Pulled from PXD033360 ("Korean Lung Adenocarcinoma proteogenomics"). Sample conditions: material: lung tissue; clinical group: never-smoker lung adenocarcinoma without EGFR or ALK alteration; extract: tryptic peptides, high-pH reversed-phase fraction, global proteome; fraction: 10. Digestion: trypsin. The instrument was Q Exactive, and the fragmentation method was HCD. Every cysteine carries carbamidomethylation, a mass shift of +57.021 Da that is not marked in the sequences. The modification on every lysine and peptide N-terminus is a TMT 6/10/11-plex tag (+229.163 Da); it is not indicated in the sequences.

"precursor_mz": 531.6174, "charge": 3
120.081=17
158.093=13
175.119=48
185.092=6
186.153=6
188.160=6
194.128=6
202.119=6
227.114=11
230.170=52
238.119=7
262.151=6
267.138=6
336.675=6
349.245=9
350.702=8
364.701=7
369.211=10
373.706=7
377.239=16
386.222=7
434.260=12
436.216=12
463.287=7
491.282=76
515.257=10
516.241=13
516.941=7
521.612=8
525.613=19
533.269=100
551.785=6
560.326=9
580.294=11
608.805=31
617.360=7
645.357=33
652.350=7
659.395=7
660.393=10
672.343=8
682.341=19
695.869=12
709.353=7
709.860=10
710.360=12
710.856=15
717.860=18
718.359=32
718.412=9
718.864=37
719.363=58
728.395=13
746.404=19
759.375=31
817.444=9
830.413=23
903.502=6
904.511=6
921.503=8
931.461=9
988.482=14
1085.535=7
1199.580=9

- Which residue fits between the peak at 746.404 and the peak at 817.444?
  That is a gap of 71.040, so it matches alanine (A) (residue mass 71.037).

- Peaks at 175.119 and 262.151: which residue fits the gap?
  They sit 87.032 apart, and that matches serine (S) (residue mass 87.032).

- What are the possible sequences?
  FGGPGTASRPSSSR
Confidence: 0.99
Lower-ranked matches: none

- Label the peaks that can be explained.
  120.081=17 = immonium F
158.093=13 = y1-NH3
175.119=48 = y1
185.092=6 = PS internal
186.153=6 = unassigned
188.160=6 = unassigned
194.128=6 = unassigned
202.119=6 = unassigned
227.114=11 = unassigned
230.170=52 = cleaved tag
238.119=7 = unassigned
262.151=6 = y2
267.138=6 = y5^2
336.675=6 = y6-NH3^2
349.245=9 = a1
350.702=8 = unassigned
364.701=7 = unassigned
369.211=10 = unassigned
373.706=7 = unassigned
377.239=16 = b1
386.222=7 = unassigned
434.260=12 = b2
436.216=12 = y4
463.287=7 = a3
491.282=76 = b3
515.257=10 = y5-H2O
516.241=13 = y5-NH3
516.941=7 = unassigned
521.612=8 = unassigned
525.613=19 = precursor-H2O^3
533.269=100 = y5
551.785=6 = y11^2
560.326=9 = unassigned
580.294=11 = y12^2
608.805=31 = y13^2
617.360=7 = a5
645.357=33 = b5
652.350=7 = unassigned
659.395=7 = unassigned
660.393=10 = unassigned
672.343=8 = y6-NH3
682.341=19 = unassigned
695.869=12 = unassigned
709.353=7 = unassigned
709.860=10 = b13^2
710.360=12 = b13^2+i
710.856=15 = b13^2+2i
717.860=18 = unassigned
718.359=32 = unassigned
718.412=9 = a6
718.864=37 = unassigned
719.363=58 = unassigned
728.395=13 = b6-H2O
746.404=19 = b6
759.375=31 = y7-NH3
817.444=9 = b7
830.413=23 = y8-NH3
903.502=6 = unassigned
904.511=6 = unassigned
921.503=8 = unassigned
931.461=9 = y9-NH3
988.482=14 = y10-NH3
1085.535=7 = y11-NH3
1199.580=9 = y13-NH3

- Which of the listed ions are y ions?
  y1, y2, y4, y5, y11, y12 and y13.

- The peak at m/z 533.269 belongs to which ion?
  That peak, m/z 533.269, is y5: the last 5 residues (PSSSR), charge 1+.

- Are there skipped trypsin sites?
  The peptide contains none.